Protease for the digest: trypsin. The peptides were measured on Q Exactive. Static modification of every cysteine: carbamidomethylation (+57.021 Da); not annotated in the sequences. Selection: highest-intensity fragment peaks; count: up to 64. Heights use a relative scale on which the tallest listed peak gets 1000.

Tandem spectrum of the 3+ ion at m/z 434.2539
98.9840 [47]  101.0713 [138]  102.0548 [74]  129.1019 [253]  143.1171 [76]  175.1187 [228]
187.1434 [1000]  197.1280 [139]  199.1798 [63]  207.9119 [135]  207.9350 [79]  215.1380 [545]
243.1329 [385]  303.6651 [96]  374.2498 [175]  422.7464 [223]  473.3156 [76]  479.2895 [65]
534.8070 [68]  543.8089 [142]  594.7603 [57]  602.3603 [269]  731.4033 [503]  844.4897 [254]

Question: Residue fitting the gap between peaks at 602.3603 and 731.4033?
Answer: The distance between the peaks is 129.0430, which fits the residue mass of glutamate (E), 129.0426.

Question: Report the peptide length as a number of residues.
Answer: It has 11 residues.

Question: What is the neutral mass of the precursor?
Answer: The neutral mass is 1299.740 Da, from (m/z − 1.00728) × 3.

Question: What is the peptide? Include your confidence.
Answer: {"TLELLEEVAKR": "almost certain, 99%"}

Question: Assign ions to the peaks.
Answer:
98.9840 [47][?]  101.0713 [138][?]  102.0548 [74][E immonium]  129.1019 [253][?]  143.1171 [76][?]  175.1187 [228][y1]
187.1434 [1000][a2]  197.1280 [139][b2-H2O]  199.1798 [63][?]  207.9119 [135][?]  207.9350 [79][?]  215.1380 [545][b2]
243.1329 [385][LE internal]  303.6651 [96][?]  374.2498 [175][y3]  422.7464 [223][y7²⁺]  473.3156 [76][y4]  479.2895 [65][y8²⁺]
534.8070 [68][y9-H2O²⁺]  543.8089 [142][y9²⁺]  594.7603 [57][?]  602.3603 [269][y5]  731.4033 [503][y6]  844.4897 [254][y7]

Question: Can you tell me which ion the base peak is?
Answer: At m/z 187.1434 the ion is a2, which denotes the first 2 residues (TL), charge 1+, minus CO.